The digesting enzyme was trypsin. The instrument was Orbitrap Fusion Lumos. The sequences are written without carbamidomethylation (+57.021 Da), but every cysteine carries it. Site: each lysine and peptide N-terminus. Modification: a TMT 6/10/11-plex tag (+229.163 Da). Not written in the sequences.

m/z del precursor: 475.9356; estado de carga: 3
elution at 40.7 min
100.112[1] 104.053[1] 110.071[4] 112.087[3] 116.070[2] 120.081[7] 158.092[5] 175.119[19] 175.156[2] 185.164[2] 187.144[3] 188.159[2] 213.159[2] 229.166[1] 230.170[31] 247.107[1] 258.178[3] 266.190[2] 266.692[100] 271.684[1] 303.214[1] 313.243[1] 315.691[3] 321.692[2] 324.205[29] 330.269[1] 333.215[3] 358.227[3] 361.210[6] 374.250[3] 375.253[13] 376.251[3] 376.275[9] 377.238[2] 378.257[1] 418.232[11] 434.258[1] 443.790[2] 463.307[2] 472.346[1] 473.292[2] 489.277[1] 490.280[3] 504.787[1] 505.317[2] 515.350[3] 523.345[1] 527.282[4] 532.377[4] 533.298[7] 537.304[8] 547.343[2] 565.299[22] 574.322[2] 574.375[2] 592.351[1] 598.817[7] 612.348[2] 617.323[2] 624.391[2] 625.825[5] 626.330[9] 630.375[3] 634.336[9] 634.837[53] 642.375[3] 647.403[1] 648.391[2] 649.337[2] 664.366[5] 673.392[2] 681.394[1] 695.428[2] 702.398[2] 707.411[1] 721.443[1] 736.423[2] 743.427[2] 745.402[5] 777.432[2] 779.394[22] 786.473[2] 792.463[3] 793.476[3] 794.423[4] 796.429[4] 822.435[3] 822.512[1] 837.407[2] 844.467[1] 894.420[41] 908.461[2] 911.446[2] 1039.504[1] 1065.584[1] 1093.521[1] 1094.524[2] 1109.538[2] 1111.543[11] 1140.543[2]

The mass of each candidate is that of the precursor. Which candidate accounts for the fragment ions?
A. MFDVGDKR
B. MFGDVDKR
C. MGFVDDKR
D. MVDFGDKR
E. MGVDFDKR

Answer: C

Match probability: 0.99
Fragment annotation: 175.12 -> y1, 532.38 -> y2, 266.69 -> y2++, 647.40 -> y3, 324.21 -> y3++, 504.79 -> y6++, 1065.58 -> y7, 533.30 -> y7++, 361.21 -> b1, 418.23 -> b2, 565.30 -> b3, 664.37 -> b4, 779.39 -> b5, 894.42 -> b6, 158.09 -> y1-NH3, 515.35 -> y2-NH3, 258.18 -> y2-NH3++, 630.38 -> y3-NH3, 315.69 -> y3-NH3++, 745.40 -> y4-NH3, 844.47 -> y5-NH3, 333.22 -> a1, 537.30 -> a3, 473.29 -> DK internal, 104.05 -> Imm-M, 112.09 -> Imm-R-NH3, 120.08 -> Imm-F, 230.17 -> cleaved tag